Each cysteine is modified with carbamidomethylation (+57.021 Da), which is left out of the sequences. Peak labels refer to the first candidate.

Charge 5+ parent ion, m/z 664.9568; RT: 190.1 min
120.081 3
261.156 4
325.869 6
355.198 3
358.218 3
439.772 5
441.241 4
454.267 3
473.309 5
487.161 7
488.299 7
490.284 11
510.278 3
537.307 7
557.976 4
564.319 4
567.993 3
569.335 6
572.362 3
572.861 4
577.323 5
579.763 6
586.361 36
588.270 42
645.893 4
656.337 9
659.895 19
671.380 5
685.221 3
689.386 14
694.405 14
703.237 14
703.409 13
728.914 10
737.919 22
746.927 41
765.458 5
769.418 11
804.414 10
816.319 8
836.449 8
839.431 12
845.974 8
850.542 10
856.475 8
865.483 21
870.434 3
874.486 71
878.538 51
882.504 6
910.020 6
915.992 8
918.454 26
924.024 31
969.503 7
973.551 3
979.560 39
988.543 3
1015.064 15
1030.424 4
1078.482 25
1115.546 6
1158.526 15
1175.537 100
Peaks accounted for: 261.156 y2 +NK, 473.309 y4 +LV, 689.386 y6 +TD, 804.414 y7 +D, 918.454 y8 +N, 1078.482 y9 +C, 1175.537 y10 +P, 588.270 y10 2+, 441.241 b3 +RHF, 569.335 b4 +K, 765.458 b6 +PV, 878.538 b7 +L, 439.772 b7 2+, 488.299 b8 2+ +P, 325.869 b8 3+, 358.218 b9 3+ +P, 586.361 b10 2+ +V, 659.895 b11 2+ +F, 703.409 b12 2+ +S, 746.927 b13 2+ +S, 845.974 b15 2+ +PT, 564.319 b15 3+, 874.486 b16 2+ +G, 924.024 b17 2+ +V, 973.551 b18 2+ +V, 671.380 y6-H2O, 1158.526 y10-NH3, 579.763 y10-NH3 2+, 694.405 b12-H2O 2+, 737.919 b13-H2O 2+, 865.483 b16-H2O 2+, 1015.064 b19-H2O 2+, 850.542 a7, 355.198 internal PTGV, 454.267 internal PTGVV, 487.161 internal PCND, 703.237 internal PCNDTD, 120.081 imm(F)
Suggested sequence: RHFKPVLPPVFSSPTGVVTVPCNDTDLVNK (confidence 0.99)
Mods: only the fixed ones | Chemical formula: C150H238N40O43S | Theoretical neutral mass: 3319.7387 Da | Precursor mass error: +2.7 ppm | Explained intensity: 78% | Cleavages seen: 21 of 29 | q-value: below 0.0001 | Protein: Pyrophosphate--fructose 6-phosphate 1-phosphotransferase (BN1205_067980, B9Q857) | Residues: 54-83 | Protein's organism: Toxoplasma gondii
Likely interfering peptide: ISFPLLADVSHK [z=2] - 656.337 y6, 769.418 y7, 882.504 y8, 979.560 y9

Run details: The study covers Homo sapiens and Toxoplasma gondii RH. The sample: strain: RH AP2XII-1 mAID / AP2XI-2 mAID; material: infected human foreskin fibroblast cells; genotype: AP2XII-1 and AP2XI-2 conditional double knockdown (auxin-inducible degron); treatment: indole-3-acetic acid (AP2 depletion); time: 48 h; medium: DMEM with 10% fetal bovine serum. The protein sample was treated with trypsin for digestion. Note that the instrument was Q Exactive HF.